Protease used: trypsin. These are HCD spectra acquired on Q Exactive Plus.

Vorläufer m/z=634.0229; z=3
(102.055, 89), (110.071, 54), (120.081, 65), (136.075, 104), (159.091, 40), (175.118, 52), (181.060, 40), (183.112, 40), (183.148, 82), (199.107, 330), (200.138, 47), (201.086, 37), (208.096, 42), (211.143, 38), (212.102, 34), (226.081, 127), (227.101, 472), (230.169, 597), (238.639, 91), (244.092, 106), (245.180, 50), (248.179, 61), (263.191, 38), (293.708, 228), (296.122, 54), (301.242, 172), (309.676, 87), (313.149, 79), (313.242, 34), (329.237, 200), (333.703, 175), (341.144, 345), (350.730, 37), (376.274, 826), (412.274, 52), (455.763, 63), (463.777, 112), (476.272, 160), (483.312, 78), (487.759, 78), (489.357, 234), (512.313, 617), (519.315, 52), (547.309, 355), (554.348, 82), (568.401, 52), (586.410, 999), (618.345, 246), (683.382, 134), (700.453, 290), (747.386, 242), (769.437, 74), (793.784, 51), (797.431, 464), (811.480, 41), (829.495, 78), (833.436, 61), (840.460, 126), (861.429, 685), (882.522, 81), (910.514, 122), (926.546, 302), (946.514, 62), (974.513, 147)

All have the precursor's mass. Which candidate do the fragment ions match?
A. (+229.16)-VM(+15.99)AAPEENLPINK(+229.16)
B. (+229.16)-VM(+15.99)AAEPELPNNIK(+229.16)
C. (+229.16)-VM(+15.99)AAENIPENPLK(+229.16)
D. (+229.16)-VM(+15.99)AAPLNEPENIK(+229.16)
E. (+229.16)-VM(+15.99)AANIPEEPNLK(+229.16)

(+229.16)-VM(+15.99)AAENIPENPLK(+229.16), labeled C. How many b and y ions does each candidate match? 7 for A, 8 for B, 17 for C, 8 for D and 10 for E.

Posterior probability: 99%
Annotation: 102.055 immonium E | 183.148 IP-CO internal | 199.107 PE-CO internal | 201.086 AE internal | 211.143 IP internal | 212.102 NP internal | 226.081 EN-H2O internal | 227.101 PE internal | 230.169 intact tag | 244.092 EN internal | 245.180 y2++ | 293.708 y3++ | 301.242 a1 | 329.237 b1 | 341.144 PEN internal | 350.730 y4++ | 376.274 y1 | 412.274 b2-CH4SO | 463.777 y6++ | 476.272 b2 | 483.312 b3-CH4SO | 489.357 y2 | 519.315 a3 | 547.309 b3 | 554.348 b4-CH4SO | 568.401 y3-H2O | 586.410 y3 | 618.345 b4 | 700.453 y4 | 747.386 b5 | 797.431 b6-CH4SO | 811.480 y5-H2O | 829.495 y5 | 833.436 a6 | 861.429 b6 | 910.514 b7-CH4SO | 926.546 y6 | 946.514 a7 | 974.513 b7